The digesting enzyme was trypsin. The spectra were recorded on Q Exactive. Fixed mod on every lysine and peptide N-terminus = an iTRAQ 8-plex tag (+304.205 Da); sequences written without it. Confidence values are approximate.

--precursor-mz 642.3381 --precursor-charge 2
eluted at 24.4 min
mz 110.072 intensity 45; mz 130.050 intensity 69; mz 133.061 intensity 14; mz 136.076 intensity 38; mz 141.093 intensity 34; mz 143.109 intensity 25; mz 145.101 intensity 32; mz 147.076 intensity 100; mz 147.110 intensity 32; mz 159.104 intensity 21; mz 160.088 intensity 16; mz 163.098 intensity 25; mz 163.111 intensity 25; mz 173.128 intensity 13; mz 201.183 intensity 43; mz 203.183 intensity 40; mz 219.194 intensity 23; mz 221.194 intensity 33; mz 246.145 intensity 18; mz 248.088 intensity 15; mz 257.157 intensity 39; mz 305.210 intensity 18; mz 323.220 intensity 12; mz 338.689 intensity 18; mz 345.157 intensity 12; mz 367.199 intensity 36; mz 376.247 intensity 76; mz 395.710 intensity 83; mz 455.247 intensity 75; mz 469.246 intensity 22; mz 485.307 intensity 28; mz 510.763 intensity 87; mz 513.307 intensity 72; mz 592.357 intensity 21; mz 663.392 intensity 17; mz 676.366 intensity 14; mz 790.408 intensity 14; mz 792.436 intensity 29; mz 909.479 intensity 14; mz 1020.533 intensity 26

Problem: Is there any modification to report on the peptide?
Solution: Modifications to report: none.

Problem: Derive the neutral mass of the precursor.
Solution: 1282.662 Da, i.e. (m/z − 1.00728) × 2.

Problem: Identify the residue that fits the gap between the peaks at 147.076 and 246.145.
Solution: Measured gap 99.069 versus residue mass 99.068: a match to valine (V).

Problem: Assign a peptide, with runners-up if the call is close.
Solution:
* AHYGGFTVQ, high, 99%

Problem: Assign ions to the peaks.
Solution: [(110.072, "imm H"), (130.050, "y1-NH3"), (136.076, "imm Y"), (147.076, "y1"), (246.145, "y2"), (305.210, "intact tag"), (367.199, "b4++"), (376.247, "b1"), (395.710, "b5++"), (469.246, "b6++"), (485.307, "a2"), (510.763, "b7-H2O++"), (513.307, "b2"), (676.366, "b3"), (790.408, "b5"), (1020.533, "b7-H2O")]

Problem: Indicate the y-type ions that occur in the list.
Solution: y1 and y2.

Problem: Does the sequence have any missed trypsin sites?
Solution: None present.